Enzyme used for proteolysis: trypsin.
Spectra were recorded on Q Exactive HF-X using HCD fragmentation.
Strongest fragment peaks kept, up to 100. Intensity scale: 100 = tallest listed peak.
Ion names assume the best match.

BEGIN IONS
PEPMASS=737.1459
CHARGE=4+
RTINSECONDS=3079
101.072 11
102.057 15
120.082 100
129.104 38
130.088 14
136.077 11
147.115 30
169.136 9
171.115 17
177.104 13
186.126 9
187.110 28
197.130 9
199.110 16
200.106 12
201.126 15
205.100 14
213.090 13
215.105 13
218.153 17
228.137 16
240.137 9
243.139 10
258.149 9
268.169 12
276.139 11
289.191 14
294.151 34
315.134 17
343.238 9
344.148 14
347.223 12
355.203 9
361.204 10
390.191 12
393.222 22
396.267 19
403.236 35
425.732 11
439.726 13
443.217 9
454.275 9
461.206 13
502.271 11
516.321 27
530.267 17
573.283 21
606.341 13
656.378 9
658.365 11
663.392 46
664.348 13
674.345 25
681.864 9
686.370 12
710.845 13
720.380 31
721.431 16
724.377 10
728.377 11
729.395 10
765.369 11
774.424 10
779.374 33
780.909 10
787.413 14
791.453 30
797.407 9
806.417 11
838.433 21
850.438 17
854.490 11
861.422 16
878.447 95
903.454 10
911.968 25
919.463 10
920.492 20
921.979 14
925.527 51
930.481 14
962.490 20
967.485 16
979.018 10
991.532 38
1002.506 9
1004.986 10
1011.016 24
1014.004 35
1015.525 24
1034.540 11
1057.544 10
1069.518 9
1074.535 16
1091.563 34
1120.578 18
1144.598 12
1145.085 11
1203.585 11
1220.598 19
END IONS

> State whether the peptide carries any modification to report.
Yes, the peptide is modified: oxidation on M25.

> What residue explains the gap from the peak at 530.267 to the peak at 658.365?
The separation is 128.098, consistent with lysine (K) at residue mass 128.095.

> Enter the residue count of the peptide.
26 amino acid residues.

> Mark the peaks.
[(102.057, "Imm-E"), (120.082, "Imm-F"), (129.104, "y1-H2O"), (130.088, "y1-NH3"), (147.115, "y1"), (177.104, "a2"), (205.100, "b2"), (268.169, "internal-PVA"), (276.139, "y2-H2O"), (294.151, "y2"), (393.222, "y3"), (396.267, "internal-KPVA"), (454.275, "internal-PDLK"), (461.206, "internal-PTFD"), (502.271, "a5"), (530.267, "b5"), (606.341, "y5"), (656.378, "y6-CH4SO"), (658.365, "b6"), (674.345, "y17 3+"), (720.380, "y6"), (724.377, "y12 2+"), (838.433, "y14 2+"), (854.490, "b8"), (903.454, "y15-NH3 2+"), (911.968, "y15 2+"), (925.527, "b9"), (930.481, "y8-NH3"), (962.490, "y16 2+"), (979.018, "y17-CH4SO 2+"), (1002.506, "y17-NH3 2+"), (1011.016, "y17 2+"), (1144.598, "y20 2+")]

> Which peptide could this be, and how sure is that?
FGPDLKPVAPTFDINKEENINNVVM[Oxidation]K
Confidence: strong, 90%
Probable second peptide in the scan: LGEHNIDVLEGNEQFINAAK, charge 3, m/z 737.71; its peaks: b2 171.115, y2 218.153, y3 289.191, y4 403.236, y5 516.321, y6 663.392, b6 664.348, b7 779.374, y7 791.453, b8 878.447, y8 920.492, b9 991.532, y9 1034.540, y10 1091.563, b10 1120.578